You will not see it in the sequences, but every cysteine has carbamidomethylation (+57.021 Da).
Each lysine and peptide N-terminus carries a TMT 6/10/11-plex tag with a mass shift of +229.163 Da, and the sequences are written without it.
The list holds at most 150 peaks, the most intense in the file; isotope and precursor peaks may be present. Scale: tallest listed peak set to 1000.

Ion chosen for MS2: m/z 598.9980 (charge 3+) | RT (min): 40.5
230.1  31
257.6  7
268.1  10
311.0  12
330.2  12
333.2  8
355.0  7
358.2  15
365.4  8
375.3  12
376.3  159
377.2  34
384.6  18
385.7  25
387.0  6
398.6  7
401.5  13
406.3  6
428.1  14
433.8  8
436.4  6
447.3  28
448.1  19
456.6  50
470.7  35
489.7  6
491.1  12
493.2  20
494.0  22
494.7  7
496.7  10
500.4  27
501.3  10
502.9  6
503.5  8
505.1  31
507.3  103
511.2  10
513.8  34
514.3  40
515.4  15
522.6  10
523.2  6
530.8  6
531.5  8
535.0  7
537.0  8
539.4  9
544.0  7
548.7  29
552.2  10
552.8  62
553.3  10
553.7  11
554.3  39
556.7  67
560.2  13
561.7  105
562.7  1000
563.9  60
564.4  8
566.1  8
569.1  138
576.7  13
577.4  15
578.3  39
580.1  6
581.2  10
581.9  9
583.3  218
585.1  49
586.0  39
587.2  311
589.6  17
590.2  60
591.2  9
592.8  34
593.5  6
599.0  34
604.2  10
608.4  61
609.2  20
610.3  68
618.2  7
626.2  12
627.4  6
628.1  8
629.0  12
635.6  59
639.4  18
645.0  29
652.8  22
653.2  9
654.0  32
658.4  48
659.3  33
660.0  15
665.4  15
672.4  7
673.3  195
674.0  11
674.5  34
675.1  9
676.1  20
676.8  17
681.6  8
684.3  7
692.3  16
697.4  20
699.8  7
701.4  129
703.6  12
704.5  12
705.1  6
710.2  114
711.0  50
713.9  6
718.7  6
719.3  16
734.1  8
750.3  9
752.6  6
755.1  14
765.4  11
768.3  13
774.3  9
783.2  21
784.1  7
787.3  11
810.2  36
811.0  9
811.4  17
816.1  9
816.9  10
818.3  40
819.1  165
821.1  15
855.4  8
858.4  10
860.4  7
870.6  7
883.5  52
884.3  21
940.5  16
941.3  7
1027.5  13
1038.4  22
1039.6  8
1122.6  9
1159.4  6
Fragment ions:
376.3,y1
507.3,y2
608.4,y3
561.7,y8^2
673.3,b4
883.5,b6
514.3,b8^2
701.4,b11-H2O^2
710.2,b11^2 or y11-H2O^2
377.2,y1 M+1
609.2,y3 M+1
884.3,b6 M+1
Best candidate: QAMIPLGSCTMK (0.99)
Formula: C71[13C]8H137N17[15N]2O21S3; Share of listed intensity explained: 20%; Bonds covered: 6 of 11; Neutral mass: 1793.972 Da; Specificity: one end was not made by the enzyme

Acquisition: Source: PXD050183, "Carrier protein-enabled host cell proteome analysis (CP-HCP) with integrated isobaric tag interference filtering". The analysed material came from Escherichia coli. Sample details: strain: DH5-alpha; material: cell lysate digest; medium: LB broth. The protease used was trypsin. Instrument used: Orbitrap Fusion. Fragmentation used: CID. Fragment masses are of low resolution, good to about 0.5 m/z.